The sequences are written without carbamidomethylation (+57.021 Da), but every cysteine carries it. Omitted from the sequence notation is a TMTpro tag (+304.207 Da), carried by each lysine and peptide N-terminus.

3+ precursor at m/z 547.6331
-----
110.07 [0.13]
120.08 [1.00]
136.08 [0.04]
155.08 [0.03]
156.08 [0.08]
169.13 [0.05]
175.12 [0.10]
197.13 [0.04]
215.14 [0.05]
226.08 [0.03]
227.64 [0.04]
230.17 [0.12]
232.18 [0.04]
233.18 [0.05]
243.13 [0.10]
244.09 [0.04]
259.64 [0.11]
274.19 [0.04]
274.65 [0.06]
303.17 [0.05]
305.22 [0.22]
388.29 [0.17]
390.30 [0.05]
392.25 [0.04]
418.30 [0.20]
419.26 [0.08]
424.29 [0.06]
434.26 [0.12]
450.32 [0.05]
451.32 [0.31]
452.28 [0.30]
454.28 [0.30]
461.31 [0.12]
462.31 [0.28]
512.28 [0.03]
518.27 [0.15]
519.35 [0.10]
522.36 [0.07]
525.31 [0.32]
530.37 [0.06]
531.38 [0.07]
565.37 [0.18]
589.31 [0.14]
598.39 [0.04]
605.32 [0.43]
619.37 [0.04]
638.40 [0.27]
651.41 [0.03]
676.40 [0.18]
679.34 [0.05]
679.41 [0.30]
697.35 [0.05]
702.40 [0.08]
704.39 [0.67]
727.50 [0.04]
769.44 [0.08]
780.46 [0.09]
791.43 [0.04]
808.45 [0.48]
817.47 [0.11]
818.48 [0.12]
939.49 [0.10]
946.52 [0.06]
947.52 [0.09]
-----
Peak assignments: 175.12 y1, 518.27 y4, 259.64 y4^2, 589.31 y5, 702.40 y6, 452.28 b1, 565.37 b2, 679.41 b3, 808.45 b4, 939.49 b5, 454.28 y4-CH4SO, 227.64 y4-CH4SO^2, 525.31 y5-CH4SO, 638.40 y6-CH4SO, 769.44 y7-CH4SO, 791.43 b4-NH3, 424.29 a1, 651.41 a3, 780.46 a4, 120.08 imm F, 305.22 tag ion
Sequence: FLNEMIAPVM(ox)R
Confidence: firm
Other possibilities: none
Molecular formula: C67[13C]7H122N16[15N]2O19S2
Theoretical neutral mass: 1639.8751 Da
Mass error: +1.5 ppm
Intensity explained: 49%
Bond coverage: 8 of 10
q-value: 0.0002
Taxon: Homo sapiens
Observed mass: 1639.877 Da

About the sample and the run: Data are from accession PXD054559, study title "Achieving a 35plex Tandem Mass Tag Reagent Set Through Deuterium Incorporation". Sample origin: Homo sapiens. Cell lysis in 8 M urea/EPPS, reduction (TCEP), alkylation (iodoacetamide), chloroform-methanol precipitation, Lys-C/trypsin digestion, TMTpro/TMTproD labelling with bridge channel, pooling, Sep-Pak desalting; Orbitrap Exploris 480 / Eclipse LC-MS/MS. The sample: material: cells. Enzyme used for proteolysis: trypsin. Ions fragmented via HCD.